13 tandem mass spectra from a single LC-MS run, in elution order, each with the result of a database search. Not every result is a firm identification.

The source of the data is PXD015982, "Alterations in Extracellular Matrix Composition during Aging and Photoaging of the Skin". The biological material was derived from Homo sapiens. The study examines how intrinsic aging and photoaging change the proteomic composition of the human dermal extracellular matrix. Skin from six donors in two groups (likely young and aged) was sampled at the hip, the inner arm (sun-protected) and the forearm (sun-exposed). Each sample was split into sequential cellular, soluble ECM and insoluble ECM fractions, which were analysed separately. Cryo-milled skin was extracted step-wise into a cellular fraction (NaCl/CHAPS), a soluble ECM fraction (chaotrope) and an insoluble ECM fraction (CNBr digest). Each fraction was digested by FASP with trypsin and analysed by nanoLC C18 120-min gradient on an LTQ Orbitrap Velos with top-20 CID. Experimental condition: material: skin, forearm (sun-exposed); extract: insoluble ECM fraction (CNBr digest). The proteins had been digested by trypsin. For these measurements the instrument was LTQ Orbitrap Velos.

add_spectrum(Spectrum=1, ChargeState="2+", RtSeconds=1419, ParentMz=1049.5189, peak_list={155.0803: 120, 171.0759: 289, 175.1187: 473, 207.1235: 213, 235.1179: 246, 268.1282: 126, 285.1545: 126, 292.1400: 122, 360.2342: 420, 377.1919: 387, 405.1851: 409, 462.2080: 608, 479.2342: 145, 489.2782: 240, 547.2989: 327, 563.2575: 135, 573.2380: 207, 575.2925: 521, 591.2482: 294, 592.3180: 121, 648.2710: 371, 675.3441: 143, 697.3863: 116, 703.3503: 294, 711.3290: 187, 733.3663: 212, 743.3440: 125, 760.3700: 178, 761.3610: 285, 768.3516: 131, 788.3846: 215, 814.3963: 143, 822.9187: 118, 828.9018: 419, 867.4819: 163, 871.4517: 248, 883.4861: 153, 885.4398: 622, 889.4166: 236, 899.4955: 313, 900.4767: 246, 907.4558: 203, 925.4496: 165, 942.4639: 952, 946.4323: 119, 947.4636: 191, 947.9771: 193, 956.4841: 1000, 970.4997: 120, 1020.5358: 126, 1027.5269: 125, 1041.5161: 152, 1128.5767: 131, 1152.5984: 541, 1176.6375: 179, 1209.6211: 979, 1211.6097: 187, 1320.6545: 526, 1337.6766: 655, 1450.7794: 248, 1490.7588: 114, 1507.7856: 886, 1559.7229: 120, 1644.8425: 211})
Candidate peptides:
1. GEP[+15.9949]GPHGIQGPIGPP[+15.9949]GEEGKR (70%)
2. none of these (30%)
Identified fragments:
155.08,int(GP)
171.08,int(P[+15.9949]G)
175.12,y1
207.12,int(PH-28)
235.12,int(PH)
268.13,int(P[+15.9949]GP)
292.14,int(GPH)
360.23,y3
405.19,int(P[+15.9949]GPH)
462.21,int(P[+15.9949]GPHG)
489.28,y4
563.26,a6
573.24,b6-18
575.29,int(P[+15.9949]GPHGI)
591.25,b6
648.27,b7
675.34,y6
703.35,b15-18^2
733.37,a8
743.34,b8-18
761.36,b8
788.38,y7
822.92,y16^2
871.45,y17^2
885.44,y8
889.42,b9
942.46,y9
946.43,b10
947.98,y19-17^2
956.48,y19^2
1152.60,y11
1209.62,y12
1320.65,y13-17
1337.68,y13
1490.76,y15-17
1507.79,y15
1644.84,y16

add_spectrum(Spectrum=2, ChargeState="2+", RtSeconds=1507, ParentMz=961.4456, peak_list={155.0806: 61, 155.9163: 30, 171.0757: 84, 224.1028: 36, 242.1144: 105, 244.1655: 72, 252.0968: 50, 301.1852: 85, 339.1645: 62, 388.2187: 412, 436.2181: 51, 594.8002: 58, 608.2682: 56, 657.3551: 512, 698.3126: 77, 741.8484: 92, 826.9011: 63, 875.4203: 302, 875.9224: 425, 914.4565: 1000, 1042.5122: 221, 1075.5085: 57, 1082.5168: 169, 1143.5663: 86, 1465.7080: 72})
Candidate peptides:
1. DGPP[+15.9949]GPAGNTGAP[+15.9949]GSP[+15.9949]GVSGPK (40%)
2. none of these (60%)
Identified fragments:
155.08,int(GP)
171.08,int(P[+15.9949]G)
242.11,a3
244.17,y2
252.10,b3-18
301.19,y3
339.16,int(P[+15.9949]GPA)
388.22,y4
436.22,int(PP[+15.9949]GPA)
608.27,b7
657.36,y7
826.90,y19^2
875.42,y20^2
875.92,y20^2 isotope
914.46,y10
1042.51,y12
1143.57,y13
1465.71,y17-17

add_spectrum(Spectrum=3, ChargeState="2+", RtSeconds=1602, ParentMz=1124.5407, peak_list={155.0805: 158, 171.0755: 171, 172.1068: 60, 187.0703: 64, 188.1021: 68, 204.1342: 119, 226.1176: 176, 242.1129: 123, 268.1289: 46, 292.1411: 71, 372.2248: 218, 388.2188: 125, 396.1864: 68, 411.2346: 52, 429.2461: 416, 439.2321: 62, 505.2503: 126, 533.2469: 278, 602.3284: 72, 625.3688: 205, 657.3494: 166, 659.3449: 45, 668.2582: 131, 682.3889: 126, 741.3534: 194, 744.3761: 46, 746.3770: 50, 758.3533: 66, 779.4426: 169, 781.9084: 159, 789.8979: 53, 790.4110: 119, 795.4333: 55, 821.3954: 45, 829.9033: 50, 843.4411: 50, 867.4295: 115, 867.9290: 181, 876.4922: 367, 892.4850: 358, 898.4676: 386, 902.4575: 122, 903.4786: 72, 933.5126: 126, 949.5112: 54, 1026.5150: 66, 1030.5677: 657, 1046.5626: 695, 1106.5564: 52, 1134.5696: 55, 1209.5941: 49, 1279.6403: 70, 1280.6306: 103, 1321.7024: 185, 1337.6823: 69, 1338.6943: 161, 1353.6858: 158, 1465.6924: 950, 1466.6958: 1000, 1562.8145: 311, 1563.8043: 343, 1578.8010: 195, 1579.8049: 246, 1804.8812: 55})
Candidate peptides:
1. GENGSP[+15.9949]GAP[+15.9949]GAPGHPGPPGPVGPAGK (60%)
2. GENGSP[+15.9949]GAPGAP[+15.9949]GHPGPPGPVGPAGK (5%)
3. GENGSP[+15.9949]GAPGAPGHP[+15.9949]GPPGPVGPAGK (5%)
4. none of these (30%)
Localization is not certain.
Identified fragments for the leading candidate:
187.07,b2
204.13,y2
226.12,int(GAP)
242.11,int(P[+15.9949]GA)
292.14,int(PGH)
372.22,y4
396.19,int(P[+15.9949]GAPG)
429.25,y5
533.25,int(P[+15.9949]GAPGH)
625.37,y7
668.26,b8-18
682.39,y8
779.44,y9
781.91,y18^2
876.49,y10
902.46,y21^2
933.51,y11
1030.57,y12
1321.70,y15
1562.81,y18
1563.80,y18 isotope

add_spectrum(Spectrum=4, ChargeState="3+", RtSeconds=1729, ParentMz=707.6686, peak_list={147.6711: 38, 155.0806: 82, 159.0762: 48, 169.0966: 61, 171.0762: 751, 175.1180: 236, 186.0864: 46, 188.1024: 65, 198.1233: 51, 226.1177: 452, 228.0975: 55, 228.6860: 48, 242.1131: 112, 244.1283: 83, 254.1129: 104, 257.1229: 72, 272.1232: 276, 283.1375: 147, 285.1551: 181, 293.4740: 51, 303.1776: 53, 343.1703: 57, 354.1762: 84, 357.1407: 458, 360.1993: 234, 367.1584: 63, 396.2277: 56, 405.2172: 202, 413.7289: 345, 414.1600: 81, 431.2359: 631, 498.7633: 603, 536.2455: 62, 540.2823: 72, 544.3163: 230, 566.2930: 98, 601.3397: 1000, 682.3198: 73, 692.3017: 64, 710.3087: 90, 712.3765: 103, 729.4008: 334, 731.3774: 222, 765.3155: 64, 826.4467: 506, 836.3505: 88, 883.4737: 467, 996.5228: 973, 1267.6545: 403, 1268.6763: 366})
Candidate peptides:
1. GSP[+15.9949]GADGPAGAP[+15.9949]GTP[+15.9949]GPQGIAGQR (65%)
2. GSPGADGP[+15.9949]AGAP[+15.9949]GTP[+15.9949]GPQGIAGQR (5%)
3. none of these (30%)
Localization is not certain.
Identified fragments for the leading candidate:
155.08,int(GP)
159.08,int(GT)
169.10,int(PA)
171.08,int(P[+15.9949]G)
175.12,y1
186.09,int(QG)
198.12,int(PQ-28)
226.12,int(PQ)
242.11,int(P[+15.9949]GA)
254.11,int(P[+15.9949]GT-18)
257.12,int(AGQ)
272.12,int(P[+15.9949]GT)
283.14,int(GPQ)
303.18,y2
343.17,y3-17
357.14,int(P[+15.9949]GAD)
360.20,y3
405.22,y8-17^2
413.73,y8^2
414.16,int(P[+15.9949]GADG)
431.24,y4
498.76,y10^2
540.28,y11-18^2
544.32,y5
566.29,int(P[+15.9949]GPQGI)
601.34,y6
712.38,y7-17
729.40,y7
765.32,b10-18
826.45,y8
836.35,b11-18
883.47,y9
996.52,y10

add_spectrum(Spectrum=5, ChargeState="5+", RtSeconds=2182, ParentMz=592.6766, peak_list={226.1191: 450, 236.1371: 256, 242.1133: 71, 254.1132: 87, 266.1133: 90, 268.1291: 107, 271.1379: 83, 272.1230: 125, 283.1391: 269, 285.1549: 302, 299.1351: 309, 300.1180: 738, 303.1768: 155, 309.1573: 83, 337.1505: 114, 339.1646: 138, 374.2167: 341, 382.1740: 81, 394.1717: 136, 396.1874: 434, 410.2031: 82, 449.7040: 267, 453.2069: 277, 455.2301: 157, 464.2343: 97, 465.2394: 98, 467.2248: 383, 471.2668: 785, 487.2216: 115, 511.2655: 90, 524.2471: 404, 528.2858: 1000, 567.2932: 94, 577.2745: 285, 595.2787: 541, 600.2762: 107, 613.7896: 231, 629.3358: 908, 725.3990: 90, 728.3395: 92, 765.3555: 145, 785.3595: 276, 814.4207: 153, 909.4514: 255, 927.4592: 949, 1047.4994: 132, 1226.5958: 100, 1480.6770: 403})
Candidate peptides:
1. GPP[+15.9949]GAAGAP[+15.9949]GPQGFQGPAGEP[+15.9949]GEP[+15.9949]GQTGPAGAR (35%)
2. none of these (65%)
Identified fragments:
226.12,int(PQ)
236.14,y5^2
242.11,int(P[+15.9949]GA)
268.13,b3
271.14,int(AAGA)
283.14,int(GPQ)
299.14,int(P[+15.9949]GQ)
300.12,int(GEP[+15.9949])
303.18,y3
339.16,int(PP[+15.9949]GA)
374.22,y4
396.19,b5
410.20,int(PP[+15.9949]GAA)
453.21,int(P[+15.9949]GPQG)
455.23,y10-18^2
464.23,y10^2
467.22,b6
471.27,y5
511.27,y6-17
524.25,b7
528.29,y6
577.27,b8-18
595.28,b8
600.28,int(P[+15.9949]GPQGF)
613.79,y13^2
629.34,y7
765.36,b10
814.42,y9
909.45,y10-18
927.46,y10
1047.50,b13

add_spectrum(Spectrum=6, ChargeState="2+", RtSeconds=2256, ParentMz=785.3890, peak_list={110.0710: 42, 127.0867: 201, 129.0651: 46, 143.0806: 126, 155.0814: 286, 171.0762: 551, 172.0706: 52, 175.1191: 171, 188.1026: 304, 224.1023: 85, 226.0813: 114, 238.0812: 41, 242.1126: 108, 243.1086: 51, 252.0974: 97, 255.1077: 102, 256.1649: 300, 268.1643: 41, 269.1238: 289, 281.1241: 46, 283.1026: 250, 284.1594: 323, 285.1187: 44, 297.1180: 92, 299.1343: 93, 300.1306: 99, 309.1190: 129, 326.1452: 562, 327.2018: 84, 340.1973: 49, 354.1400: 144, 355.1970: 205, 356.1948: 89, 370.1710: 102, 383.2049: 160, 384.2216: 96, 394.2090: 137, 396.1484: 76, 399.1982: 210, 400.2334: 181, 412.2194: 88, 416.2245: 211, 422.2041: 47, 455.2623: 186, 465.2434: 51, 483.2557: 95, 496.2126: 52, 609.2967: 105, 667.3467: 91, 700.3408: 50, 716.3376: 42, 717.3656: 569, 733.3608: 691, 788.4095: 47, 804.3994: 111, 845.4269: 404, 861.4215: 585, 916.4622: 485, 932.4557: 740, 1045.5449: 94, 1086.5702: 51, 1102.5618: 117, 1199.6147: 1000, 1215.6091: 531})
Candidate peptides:
1. GANGAPGIAGAP[+15.9949]GFP[+15.9949]GAR (65%)
2. none of these (35%)
Identified fragments:
129.07,b2
175.12,y1
226.08,b3-17
242.11,int(GAP[+15.9949])
243.11,b3
268.16,int(PGI)
283.10,b4-17
299.13,int(GAP[+15.9949]G)
300.13,b4
354.14,b5-17
399.20,y4-17
416.22,y4
716.34,y7-17
733.36,y7
804.40,y8
861.42,y9
932.46,y10
1045.54,y11
1102.56,y12
1199.61,y13

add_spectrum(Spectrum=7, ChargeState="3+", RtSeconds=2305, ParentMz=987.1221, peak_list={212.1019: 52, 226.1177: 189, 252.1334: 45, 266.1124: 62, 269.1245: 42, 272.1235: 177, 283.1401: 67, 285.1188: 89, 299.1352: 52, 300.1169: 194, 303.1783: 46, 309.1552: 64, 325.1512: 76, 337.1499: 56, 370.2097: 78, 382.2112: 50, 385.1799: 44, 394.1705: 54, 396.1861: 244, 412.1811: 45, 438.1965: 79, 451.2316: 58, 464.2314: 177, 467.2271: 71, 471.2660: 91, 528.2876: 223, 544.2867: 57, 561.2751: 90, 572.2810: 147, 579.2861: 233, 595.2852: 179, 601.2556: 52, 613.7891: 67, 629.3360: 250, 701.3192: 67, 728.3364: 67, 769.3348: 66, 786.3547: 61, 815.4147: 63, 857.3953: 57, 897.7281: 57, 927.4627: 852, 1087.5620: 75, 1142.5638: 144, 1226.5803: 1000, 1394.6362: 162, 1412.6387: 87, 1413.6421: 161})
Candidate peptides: none found

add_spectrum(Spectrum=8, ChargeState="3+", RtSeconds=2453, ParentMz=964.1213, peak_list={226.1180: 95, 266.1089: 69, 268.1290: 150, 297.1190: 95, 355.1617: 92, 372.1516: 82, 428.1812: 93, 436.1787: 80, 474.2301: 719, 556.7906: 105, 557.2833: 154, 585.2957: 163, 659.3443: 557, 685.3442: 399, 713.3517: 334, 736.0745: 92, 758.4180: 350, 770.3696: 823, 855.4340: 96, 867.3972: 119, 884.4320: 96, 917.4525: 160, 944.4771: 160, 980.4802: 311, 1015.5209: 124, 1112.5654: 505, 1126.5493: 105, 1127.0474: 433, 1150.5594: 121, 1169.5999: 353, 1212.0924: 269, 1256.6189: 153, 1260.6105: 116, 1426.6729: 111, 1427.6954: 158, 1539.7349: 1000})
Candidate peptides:
1. GEQGPP[+15.9949]GPP[+15.9949]GFQGLP[+15.9949]GP[+15.9949]SGPAGEVGKP[+15.9949]GER (35%)
2. none of these (65%)
Identified fragments:
226.12,int(GPA)
268.13,int(GPP[+15.9949])
297.12,b3-18
355.16,int(P[+15.9949]SGP)
372.15,b4
474.23,y4
556.79,y11^2
585.30,y12^2
659.34,y6
685.34,y14^2
758.42,y7
770.37,y16^2
855.43,y18^2
944.48,y9
1015.52,y10
1112.57,y11
1126.55,y23^2
1169.60,y12
1256.62,y13
1426.67,y15
1539.73,y16

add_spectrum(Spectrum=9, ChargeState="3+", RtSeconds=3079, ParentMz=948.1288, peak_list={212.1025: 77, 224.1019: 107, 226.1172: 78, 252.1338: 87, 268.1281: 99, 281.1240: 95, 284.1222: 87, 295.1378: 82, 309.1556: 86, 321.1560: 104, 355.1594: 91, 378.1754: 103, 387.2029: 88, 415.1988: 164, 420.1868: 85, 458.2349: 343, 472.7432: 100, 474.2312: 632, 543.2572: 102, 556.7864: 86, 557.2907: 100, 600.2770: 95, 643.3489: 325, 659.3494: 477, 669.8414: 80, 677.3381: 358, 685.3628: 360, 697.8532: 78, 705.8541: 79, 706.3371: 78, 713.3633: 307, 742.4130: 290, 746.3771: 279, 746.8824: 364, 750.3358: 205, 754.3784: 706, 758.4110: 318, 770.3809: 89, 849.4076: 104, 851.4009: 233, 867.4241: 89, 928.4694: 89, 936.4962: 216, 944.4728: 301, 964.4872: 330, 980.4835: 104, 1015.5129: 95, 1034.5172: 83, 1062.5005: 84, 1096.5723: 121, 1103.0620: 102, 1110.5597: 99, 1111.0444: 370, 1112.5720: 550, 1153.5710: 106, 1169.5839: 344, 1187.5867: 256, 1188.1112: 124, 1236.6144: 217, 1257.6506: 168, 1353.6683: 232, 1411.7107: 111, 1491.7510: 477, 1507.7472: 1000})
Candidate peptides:
1. GEQGPPGPP[+15.9949]GFQGLPGPSGPAGEVGKP[+15.9949]GER (30%)
2. GEQGPP[+15.9949]GPPGFQGLPGPSGPAGEVGKP[+15.9949]GER (5%)
3. none of these (65%)
Localization is not certain.
Identified fragments for the leading candidate:
226.12,int(GPA)
252.13,int(GPP)
268.13,int(GPP[+15.9949])
309.16,int(GPPG)
355.16,int(PAGE)
415.20,int(PP[+15.9949]GF)
472.74,y9^2
474.23,y4
543.26,int(PP[+15.9949]GFQ)
556.79,y11^2
557.29,y11^2 isotope
600.28,int(PP[+15.9949]GFQG)
659.35,y6
677.34,y14^2
705.85,y15^2
754.38,y16^2
758.41,y7
944.47,y9
1015.51,y10
1110.56,y23^2
1112.57,y11
1169.58,y12
1187.59,y25^2
1353.67,y14
1507.75,y16

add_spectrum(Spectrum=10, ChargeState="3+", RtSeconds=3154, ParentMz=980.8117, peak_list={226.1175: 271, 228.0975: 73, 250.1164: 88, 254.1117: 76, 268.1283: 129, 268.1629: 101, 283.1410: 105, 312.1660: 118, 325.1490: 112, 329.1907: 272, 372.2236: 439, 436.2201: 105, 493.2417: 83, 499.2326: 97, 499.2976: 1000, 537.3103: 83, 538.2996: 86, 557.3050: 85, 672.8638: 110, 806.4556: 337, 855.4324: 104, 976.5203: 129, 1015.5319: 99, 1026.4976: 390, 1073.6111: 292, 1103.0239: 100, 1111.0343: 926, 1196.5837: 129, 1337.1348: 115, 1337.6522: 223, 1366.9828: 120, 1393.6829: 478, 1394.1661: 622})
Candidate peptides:
1. GPP[+15.9949]GPQGLPGLAGTAGEP[+15.9949]GRDGNPGSDGLPGR (20%)
2. GPP[+15.9949]GPQGLP[+15.9949]GLAGTAGEPGRDGNPGSDGLPGR (20%)
3. none of these (60%)
Localization is not certain.
Identified fragments for the leading candidate:
226.12,int(PQ)
250.12,b3-18
268.13,b3
268.16,int(GLP)
283.14,int(GPQ)
312.17,y3-17
325.15,b4
329.19,y3
493.24,int(PP[+15.9949]GPQ)
499.30,y5
855.43,y9
1026.50,y11
1111.03,y24^2
1337.13,y29^2
1393.68,y30^2

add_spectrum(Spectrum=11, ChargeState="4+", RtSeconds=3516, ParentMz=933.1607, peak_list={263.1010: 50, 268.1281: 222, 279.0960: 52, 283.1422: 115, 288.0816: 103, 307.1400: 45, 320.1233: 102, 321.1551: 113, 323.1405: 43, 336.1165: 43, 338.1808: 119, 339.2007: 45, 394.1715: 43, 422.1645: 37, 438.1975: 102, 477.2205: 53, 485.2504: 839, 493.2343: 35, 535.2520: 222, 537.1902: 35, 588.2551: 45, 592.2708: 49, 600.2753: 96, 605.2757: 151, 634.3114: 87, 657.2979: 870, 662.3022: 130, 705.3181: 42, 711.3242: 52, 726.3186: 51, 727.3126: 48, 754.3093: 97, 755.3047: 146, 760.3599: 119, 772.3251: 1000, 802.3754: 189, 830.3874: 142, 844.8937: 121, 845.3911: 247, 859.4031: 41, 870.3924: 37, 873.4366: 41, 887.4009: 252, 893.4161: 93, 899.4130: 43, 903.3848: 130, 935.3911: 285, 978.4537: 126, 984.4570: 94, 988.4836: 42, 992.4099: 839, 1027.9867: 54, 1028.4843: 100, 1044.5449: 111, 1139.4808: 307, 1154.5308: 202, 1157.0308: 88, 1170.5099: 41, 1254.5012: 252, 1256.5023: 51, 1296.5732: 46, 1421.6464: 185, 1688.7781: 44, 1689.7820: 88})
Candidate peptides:
1. GPQGHQGPAGPP[+15.9949]GPP[+15.9949]GPP[+15.9949]GPP[+15.9949]GVSGGGYDFGYDGDFYR (70%)
2. none of these (30%)
Identified fragments:
263.10,int(DF)
268.13,int(GPP[+15.9949])
279.10,int(YD)
283.14,b3
288.08,int(DGD)
320.12,int(DFG)
321.16,y2-17
336.12,int(GYD)
338.18,y2
438.20,int(P[+15.9949]GPP[+15.9949]G)
477.22,b5
485.25,y3
535.25,int(PP[+15.9949]GPP[+15.9949]G)
588.26,b6-17
600.28,y4
605.28,b6
657.30,y5
662.30,b7
711.32,b16^2
754.31,y6-18
755.30,y6-17
772.33,y6
830.39,b9
844.89,b19^2
870.39,b10-17
887.40,b10
893.42,b20^2
935.39,y7
978.45,b22^2
984.46,b11
992.41,y8
1027.99,b23^2
1028.48,b23^2 isotope
1139.48,y9
1154.53,b13
1157.03,b27^2
1254.50,y10
1421.65,b16
1688.78,b19
1689.78,b19 isotope

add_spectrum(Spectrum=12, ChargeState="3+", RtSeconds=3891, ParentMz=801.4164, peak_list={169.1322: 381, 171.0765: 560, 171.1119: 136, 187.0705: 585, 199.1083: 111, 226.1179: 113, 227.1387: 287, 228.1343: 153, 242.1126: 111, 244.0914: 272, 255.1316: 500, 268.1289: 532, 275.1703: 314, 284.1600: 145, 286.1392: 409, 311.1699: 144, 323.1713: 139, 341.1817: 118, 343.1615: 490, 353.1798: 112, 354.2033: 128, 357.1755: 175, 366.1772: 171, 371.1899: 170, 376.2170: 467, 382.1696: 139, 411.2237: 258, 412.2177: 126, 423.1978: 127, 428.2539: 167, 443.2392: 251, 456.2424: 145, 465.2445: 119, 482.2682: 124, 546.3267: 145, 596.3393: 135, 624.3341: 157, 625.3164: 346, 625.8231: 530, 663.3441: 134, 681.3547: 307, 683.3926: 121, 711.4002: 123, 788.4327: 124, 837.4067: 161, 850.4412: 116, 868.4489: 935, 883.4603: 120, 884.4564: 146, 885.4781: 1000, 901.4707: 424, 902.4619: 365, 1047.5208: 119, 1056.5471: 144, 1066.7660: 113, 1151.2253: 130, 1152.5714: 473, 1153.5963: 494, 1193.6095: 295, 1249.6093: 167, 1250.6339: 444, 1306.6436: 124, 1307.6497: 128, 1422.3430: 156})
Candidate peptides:
1. GEVGLP[+15.9949]GLSGP[+15.9949]VGPPGNPGANGLTGAK (70%)
2. none of these (30%)
Identified fragments:
171.08,int(P[+15.9949]G)
171.11,int(GL)
187.07,b2
226.12,int(PGA)
227.14,int(LP[+15.9949])
268.13,b3-18
275.17,y3
284.16,int(GLP[+15.9949])
286.14,b3
341.18,int(GLP[+15.9949]G)
343.16,b4
357.18,int(SGP[+15.9949]V)
366.18,int(PPGN)
371.19,int(P[+15.9949]GLS)
376.22,y4
423.20,int(PGNPG)
443.24,y10^2
456.24,b5
546.33,y6
625.82,y14^2
788.43,y9
868.45,y10-17
883.46,b10
885.48,y10
1056.55,y12
1152.57,b13
1153.60,y13
1250.63,y14
1307.65,y15

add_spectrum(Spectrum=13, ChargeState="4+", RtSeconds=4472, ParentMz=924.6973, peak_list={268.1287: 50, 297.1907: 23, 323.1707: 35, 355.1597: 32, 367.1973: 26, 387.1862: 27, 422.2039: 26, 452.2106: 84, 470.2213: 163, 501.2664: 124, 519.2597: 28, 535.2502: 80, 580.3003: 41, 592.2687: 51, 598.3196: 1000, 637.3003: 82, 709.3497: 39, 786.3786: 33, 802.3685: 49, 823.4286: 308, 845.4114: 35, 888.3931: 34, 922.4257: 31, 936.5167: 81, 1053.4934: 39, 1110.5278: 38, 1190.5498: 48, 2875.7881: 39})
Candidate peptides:
1. TGDAGPVGPP[+15.9949]GP[+15.9949]P[+15.9949]GPPGPPGPPSAGFDFSFLPQPPQEK (25%)
2. none of these (75%)
Identified fragments:
268.13,int(GPP[+15.9949])
323.17,int(PQP)
355.16,int(PQE)
367.20,int(VGPP[+15.9949])
387.19,y3-17
422.20,int(P[+15.9949]GPPG)
452.21,int(PPQE)
501.27,y4
519.26,int(P[+15.9949]GPPGP)
535.25,int(P[+15.9949]P[+15.9949]GPPG)
598.32,y5
709.35,y6-17
823.43,y7
845.41,y15-18^2
922.43,b11
936.52,y8